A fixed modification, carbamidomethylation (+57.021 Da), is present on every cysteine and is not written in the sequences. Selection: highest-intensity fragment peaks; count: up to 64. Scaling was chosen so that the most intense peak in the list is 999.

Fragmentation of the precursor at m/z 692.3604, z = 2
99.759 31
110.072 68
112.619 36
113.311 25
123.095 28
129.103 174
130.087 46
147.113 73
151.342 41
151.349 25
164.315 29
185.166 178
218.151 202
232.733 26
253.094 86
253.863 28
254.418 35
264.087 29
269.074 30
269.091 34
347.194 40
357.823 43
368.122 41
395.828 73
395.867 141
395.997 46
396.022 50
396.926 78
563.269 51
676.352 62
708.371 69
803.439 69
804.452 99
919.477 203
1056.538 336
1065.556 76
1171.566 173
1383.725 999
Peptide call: LVDHDKITDEAK (prob. 99%)
PTMs: none
Intensity explained: 77%
Bond coverage: 9 of 11
Observed mass: 1382.706 Da
What each peak is: 110.072: H immonium | 129.103: y1-H2O | 130.087: y1-NH3 | 147.113: y1 | 185.166: a2 | 218.151: y2 | 253.094: int DH | 347.194: y3 | 368.122: int DHD | 563.269: y5 | 676.352: y6 | 708.371: b6 | 803.439: b7-H2O | 804.452: y7 | 919.477: y8 | 1056.538: y9 | 1171.566: y10 | 1383.725: precursor

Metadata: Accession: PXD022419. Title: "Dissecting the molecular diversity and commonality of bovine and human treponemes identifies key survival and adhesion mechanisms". The sample: organism: Treponema phagedenis; material: cell pellet. For digestion, trypsin was used. Acquired on Q Exactive.